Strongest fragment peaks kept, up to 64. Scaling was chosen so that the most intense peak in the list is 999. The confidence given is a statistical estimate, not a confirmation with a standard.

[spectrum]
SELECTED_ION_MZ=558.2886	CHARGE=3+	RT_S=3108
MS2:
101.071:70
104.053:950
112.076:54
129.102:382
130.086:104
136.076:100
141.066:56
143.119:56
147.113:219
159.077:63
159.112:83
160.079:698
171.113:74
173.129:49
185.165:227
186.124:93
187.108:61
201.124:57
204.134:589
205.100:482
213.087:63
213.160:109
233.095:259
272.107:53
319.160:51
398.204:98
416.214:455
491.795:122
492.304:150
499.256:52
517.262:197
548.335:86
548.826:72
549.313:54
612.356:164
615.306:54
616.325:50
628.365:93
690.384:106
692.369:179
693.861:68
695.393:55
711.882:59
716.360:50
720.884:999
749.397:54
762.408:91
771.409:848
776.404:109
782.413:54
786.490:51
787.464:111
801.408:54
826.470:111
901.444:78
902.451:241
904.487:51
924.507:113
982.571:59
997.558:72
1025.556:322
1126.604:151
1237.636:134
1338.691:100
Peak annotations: y1 +K at 147.11; y2 +G at 204.13; y3 +D at 319.16; y4 +P at 416.21; y5 +T at 517.26; y6 +V at 616.33; y8 +PI at 826.47; y9 +R at 982.57; y10++ +I at 548.34; y11++ +Q at 612.36; y12++ +C[Carbamidomethyl] at 692.37; y13++ +G at 720.88; y14++ +T at 771.41; b2 +MT at 233.10; y1-H2O at 129.10; y1-NH3 at 130.09; y2-H2O at 186.12; y2-NH3 at 187.11; y4-H2O at 398.20; y5-H2O at 499.26; y13-H2O++ at 711.88; y14-H2O++ at 762.41; b3-H2O at 272.11; a2 at 205.10; internal TG-H2O at 141.07; internal TG at 159.08; internal VT-CO at 173.13; internal IV-CO at 185.17; internal VT at 201.12; internal PD at 213.09; internal IV at 213.16; Imm-Q at 101.07; Imm-M at 104.05
Assignment: MTGC[Carbamidomethyl]QIRPIVTPDGK
Probability: 99%
Elemental formula: C70H121N21O22S2
Mass error: +0.2 ppm
Matched intensity: 67%
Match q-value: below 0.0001
Observed mass: 1671.844 Da

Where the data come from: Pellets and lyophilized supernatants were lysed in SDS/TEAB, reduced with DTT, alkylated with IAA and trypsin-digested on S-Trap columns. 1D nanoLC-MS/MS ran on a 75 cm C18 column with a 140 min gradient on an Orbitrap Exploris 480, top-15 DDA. Protease for the digest: trypsin. Fragmentation by HCD; spectra measured on Orbitrap Exploris 480.